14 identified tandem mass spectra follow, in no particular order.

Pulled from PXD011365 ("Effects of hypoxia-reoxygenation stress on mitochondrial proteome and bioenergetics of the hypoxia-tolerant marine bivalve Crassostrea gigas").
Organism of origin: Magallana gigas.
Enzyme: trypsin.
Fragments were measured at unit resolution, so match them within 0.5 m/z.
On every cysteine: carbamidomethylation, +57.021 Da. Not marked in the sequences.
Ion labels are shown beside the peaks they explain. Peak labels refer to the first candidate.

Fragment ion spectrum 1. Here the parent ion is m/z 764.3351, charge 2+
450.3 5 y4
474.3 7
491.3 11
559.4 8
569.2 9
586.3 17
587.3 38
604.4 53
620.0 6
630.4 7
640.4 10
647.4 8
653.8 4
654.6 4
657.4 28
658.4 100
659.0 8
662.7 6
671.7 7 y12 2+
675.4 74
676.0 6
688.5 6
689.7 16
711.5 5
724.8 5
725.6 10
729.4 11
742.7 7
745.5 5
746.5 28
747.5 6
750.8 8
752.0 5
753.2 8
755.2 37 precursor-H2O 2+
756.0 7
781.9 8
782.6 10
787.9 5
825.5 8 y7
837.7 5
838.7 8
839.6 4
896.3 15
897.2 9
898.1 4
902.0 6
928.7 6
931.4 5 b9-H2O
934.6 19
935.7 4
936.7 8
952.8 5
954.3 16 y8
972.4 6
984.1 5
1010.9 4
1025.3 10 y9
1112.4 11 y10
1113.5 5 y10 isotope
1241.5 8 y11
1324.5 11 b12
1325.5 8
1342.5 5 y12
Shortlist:
- NATESAEDMEFVGK (high, 90%)
Elemental formula: C63H98N16O26S; Monoisotopic mass: 1526.6559 Da; Precursor mass error: -0.2 ppm; Precursor neutral mass: 1526.656 Da

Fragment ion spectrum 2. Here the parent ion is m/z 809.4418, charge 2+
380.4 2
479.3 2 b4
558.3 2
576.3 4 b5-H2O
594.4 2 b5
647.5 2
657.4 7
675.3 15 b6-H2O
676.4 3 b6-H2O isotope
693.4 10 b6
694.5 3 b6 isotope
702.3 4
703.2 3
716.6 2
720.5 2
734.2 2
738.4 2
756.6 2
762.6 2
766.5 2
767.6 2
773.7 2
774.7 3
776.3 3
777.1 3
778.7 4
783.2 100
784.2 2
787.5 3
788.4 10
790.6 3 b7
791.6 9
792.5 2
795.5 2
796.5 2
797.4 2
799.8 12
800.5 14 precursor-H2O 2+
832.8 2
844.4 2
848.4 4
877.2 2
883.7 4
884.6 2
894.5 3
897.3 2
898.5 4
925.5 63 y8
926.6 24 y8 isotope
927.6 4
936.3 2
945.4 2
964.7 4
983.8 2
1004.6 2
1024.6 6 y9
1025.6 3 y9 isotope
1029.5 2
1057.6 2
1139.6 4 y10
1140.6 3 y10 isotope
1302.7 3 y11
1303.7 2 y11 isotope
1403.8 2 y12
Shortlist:
- TLTYDVPPQEILTK (high, 90%)
Elemental formula: C74H120N16O24; Monoisotopic mass: 1616.8661 Da; Precursor mass error: +1.8 ppm; Precursor neutral mass: 1616.869 Da

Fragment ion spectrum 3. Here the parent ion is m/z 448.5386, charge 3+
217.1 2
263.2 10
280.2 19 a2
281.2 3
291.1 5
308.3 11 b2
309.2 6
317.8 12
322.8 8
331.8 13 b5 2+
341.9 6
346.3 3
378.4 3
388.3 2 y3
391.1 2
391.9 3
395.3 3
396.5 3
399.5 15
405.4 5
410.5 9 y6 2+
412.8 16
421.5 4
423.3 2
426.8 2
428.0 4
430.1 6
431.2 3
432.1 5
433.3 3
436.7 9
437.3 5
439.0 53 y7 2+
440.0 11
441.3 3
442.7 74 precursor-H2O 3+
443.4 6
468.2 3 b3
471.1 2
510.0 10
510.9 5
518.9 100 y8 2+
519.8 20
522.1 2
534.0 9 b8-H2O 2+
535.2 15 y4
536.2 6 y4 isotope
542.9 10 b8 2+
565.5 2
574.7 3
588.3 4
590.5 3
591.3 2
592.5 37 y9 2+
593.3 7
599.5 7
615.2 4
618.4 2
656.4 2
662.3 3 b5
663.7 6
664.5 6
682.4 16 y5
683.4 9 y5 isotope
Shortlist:
- CFCGHFFQLK (very high, 99%)
Elemental formula: C62H86N16O14S2; Monoisotopic mass: 1342.5951 Da; Precursor mass error: -0.8 ppm; Precursor neutral mass: 1342.594 Da

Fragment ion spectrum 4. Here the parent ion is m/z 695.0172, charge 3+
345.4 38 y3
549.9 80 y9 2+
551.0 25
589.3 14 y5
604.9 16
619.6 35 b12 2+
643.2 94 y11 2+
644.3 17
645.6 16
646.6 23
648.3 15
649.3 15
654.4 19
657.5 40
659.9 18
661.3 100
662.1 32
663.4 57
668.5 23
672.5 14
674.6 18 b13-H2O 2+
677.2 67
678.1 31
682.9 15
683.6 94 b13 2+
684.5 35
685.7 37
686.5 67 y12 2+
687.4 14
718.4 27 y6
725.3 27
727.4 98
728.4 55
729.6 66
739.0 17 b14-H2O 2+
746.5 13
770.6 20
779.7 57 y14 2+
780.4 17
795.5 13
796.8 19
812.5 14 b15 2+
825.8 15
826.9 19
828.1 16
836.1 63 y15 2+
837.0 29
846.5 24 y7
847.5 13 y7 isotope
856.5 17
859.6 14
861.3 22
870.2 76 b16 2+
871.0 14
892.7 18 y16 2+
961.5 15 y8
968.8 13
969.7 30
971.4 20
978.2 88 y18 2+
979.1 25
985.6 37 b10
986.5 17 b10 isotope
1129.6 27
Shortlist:
- KGNIISVSADHDKEEDGIR (very high, 99%)
Elemental formula: C86H143N27O33; Monoisotopic mass: 2082.0342 Da; Precursor mass error: -2.1 ppm; Precursor neutral mass: 2082.030 Da

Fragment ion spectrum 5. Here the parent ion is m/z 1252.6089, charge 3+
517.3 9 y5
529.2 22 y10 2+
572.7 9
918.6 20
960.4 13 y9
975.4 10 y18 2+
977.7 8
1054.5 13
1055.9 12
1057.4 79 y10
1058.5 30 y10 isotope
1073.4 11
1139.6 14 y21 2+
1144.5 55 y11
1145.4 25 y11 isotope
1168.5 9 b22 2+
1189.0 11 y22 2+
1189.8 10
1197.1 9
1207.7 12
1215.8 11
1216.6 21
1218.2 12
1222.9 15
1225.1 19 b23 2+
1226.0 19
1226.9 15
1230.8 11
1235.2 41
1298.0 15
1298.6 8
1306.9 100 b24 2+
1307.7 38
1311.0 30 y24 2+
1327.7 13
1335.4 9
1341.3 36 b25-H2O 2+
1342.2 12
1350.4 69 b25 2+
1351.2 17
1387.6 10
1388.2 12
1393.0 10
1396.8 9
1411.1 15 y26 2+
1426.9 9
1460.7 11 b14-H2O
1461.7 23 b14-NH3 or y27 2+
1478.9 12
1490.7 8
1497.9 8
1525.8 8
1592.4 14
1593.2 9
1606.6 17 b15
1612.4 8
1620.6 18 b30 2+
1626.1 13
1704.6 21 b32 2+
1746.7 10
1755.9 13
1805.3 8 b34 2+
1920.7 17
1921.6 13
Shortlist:
- VIDSFDGTTSLNEVQSILSSQNLYSPGPCEPATTK (high, 90%)
Elemental formula: C161H255N41O60S; Monoisotopic mass: 3754.7884 Da; Precursor mass error: +4.4 ppm; Precursor neutral mass: 3754.805 Da

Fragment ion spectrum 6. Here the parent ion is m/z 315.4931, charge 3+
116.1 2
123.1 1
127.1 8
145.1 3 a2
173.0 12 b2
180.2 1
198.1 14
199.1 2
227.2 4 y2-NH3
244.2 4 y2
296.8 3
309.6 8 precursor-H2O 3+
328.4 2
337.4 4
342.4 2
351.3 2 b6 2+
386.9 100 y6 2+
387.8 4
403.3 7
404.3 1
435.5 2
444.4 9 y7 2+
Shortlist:
- GDFHMLPK (high, 90%)
Elemental formula: C43H65N11O11S; Monoisotopic mass: 943.4586 Da; Precursor mass error: -1.2 ppm; Precursor neutral mass: 943.457 Da

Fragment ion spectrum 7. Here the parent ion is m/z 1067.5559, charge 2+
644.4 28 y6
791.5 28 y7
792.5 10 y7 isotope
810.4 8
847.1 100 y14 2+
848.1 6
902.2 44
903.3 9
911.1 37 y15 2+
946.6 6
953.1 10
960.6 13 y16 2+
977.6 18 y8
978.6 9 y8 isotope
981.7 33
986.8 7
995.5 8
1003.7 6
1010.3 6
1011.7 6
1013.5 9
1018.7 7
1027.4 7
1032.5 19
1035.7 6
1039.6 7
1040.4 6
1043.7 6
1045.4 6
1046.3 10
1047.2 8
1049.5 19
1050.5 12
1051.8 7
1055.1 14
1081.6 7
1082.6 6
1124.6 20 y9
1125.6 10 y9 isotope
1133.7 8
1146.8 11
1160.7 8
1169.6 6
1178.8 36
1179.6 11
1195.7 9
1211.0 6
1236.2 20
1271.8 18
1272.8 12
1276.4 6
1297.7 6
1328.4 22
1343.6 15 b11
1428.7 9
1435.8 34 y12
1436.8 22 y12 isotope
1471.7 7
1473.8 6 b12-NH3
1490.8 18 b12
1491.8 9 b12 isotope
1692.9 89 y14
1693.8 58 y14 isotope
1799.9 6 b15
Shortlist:
- TLVQPCPDVFWFPIVSTK (very high, 99%)
Elemental formula: C102H152N22O26S; Monoisotopic mass: 2133.0969 Da; Precursor mass error: +0.2 ppm; Precursor neutral mass: 2133.097 Da

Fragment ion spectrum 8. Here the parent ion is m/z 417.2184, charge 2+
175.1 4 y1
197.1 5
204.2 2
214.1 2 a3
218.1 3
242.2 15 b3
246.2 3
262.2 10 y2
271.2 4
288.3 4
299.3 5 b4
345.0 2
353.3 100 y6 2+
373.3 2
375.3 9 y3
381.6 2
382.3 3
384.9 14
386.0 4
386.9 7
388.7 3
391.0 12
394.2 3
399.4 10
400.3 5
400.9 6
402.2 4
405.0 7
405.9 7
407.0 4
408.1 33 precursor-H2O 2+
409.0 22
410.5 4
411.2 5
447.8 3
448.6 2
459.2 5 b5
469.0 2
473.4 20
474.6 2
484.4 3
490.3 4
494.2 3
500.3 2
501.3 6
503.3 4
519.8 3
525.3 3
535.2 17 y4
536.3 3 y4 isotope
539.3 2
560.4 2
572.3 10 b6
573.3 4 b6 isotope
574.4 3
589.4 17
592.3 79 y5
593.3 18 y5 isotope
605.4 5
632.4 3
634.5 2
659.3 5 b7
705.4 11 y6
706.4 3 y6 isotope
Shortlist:
- GAIGCLSR (very high, 99%)
Elemental formula: C33H60N12O11S; Monoisotopic mass: 832.4225 Da; Precursor mass error: -0.3 ppm; Taxon: Magallana gigas; Precursor neutral mass: 832.422 Da

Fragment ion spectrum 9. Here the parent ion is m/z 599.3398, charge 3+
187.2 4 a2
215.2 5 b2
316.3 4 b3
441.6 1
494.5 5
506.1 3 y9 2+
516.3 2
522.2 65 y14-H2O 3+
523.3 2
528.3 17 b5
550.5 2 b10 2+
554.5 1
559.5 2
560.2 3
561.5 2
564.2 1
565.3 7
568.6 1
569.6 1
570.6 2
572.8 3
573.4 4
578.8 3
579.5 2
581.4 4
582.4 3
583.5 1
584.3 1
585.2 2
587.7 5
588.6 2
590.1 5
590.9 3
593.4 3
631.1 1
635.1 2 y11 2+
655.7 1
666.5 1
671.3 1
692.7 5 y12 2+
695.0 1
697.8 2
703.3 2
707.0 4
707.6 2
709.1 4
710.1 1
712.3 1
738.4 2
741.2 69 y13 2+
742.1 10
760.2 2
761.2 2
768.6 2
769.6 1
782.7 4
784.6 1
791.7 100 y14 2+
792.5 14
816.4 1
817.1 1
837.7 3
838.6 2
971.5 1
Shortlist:
- TLTPDEEEAIKIPVIK (very high, 99%)
Elemental formula: C81H138N18O27; Monoisotopic mass: 1794.9979 Da; Precursor mass error: -0.2 ppm; Precursor neutral mass: 1794.998 Da

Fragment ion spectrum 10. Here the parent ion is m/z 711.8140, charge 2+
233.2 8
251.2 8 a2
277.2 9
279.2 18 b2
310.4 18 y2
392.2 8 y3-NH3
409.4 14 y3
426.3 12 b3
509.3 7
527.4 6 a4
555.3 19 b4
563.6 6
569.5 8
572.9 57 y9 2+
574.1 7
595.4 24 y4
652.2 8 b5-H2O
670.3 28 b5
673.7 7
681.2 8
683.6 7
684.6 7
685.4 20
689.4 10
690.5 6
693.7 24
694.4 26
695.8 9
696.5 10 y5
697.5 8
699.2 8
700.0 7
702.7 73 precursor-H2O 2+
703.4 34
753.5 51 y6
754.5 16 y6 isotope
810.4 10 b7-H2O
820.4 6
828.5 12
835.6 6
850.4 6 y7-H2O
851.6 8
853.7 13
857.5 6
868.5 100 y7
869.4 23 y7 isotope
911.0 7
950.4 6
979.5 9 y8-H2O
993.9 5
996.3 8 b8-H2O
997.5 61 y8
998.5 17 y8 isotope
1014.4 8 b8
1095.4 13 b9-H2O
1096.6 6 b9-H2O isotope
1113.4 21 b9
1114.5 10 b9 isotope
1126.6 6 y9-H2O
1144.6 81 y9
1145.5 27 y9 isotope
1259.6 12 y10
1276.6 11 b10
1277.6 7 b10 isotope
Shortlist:
- YDFEDGTWVYK (very high, 99%)
Elemental formula: C68H87N13O21; Monoisotopic mass: 1421.6139 Da; Precursor mass error: -0.4 ppm; Taxon: Magallana gigas; Precursor neutral mass: 1421.613 Da

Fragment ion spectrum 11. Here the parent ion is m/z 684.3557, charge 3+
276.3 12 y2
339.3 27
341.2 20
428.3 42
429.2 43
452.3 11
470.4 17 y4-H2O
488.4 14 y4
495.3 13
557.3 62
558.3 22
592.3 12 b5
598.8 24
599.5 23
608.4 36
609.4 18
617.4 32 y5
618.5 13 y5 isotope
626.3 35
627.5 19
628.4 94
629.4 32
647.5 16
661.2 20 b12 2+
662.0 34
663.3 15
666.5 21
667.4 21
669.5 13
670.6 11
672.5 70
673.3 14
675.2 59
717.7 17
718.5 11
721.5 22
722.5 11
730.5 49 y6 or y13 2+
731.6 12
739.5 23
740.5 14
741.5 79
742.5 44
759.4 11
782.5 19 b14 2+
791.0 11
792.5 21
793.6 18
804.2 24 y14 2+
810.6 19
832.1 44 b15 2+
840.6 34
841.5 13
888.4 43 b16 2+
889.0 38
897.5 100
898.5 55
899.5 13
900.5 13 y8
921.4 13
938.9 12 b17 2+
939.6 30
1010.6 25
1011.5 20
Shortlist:
- SVEEFGNM(+15.99)IQGIIEVLTR (high, 90%)
Elemental formula: C89H147N23O30S; Monoisotopic mass: 2050.0405 Da; Precursor mass error: +2.3 ppm; Precursor neutral mass: 2050.045 Da

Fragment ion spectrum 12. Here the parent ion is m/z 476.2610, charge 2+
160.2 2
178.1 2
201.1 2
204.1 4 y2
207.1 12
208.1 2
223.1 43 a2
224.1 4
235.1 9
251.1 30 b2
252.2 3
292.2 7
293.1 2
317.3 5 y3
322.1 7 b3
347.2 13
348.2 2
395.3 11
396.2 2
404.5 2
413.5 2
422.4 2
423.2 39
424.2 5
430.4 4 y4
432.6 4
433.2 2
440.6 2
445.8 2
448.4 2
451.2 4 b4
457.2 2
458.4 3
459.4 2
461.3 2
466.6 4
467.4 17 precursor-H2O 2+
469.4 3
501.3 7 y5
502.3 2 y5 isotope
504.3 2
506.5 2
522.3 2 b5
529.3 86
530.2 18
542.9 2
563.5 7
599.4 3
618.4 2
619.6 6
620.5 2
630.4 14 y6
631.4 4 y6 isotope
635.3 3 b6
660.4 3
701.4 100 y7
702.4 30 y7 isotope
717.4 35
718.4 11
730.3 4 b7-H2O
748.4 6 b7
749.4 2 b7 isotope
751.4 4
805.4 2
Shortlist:
- SYAEALLGK (very high, 99%)
Elemental formula: C43H70N10O14; Monoisotopic mass: 950.5073 Da; Precursor mass error: +0.2 ppm; Precursor neutral mass: 950.507 Da

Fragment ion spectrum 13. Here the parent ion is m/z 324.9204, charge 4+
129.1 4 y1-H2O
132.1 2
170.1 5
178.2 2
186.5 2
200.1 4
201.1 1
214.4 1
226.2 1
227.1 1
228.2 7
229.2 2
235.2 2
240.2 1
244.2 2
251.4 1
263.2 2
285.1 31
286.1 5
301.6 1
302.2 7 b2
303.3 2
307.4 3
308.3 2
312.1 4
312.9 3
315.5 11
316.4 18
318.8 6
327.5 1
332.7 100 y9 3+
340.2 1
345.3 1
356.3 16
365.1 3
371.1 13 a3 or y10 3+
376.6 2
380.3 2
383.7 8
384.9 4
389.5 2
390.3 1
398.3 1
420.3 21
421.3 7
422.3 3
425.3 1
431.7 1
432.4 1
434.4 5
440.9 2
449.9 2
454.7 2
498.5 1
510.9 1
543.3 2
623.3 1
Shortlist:
- WDPEKPGDKPK (very high, 99%)
Elemental formula: C59H89N15O18; Monoisotopic mass: 1295.6510 Da; Precursor mass error: +1.1 ppm; Precursor neutral mass: 1295.652 Da

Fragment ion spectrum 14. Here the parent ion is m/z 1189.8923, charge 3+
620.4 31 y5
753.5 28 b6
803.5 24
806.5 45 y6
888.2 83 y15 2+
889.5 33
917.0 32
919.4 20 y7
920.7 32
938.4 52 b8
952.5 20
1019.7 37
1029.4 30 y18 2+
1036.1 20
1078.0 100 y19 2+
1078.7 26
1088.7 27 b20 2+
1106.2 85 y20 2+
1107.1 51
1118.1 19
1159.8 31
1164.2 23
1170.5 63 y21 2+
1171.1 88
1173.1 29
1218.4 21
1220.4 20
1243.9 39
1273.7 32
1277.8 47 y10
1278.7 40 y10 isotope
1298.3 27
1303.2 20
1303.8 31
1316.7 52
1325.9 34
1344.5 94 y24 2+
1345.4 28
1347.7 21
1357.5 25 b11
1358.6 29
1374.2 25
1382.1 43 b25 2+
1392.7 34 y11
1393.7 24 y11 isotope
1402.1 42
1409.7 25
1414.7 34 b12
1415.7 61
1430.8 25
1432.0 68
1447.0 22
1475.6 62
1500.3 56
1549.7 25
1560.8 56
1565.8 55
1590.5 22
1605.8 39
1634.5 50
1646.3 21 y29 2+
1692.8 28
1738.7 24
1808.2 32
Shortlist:
- (+42.01)-AYYGQQQGYQQGPPQGPPGMDPNFLWGIFQR (high, 90%)
Elemental formula: C164H227N43O46S; Monoisotopic mass: 3566.6466 Da; Precursor mass error: +2.4 ppm; Precursor neutral mass: 3566.655 Da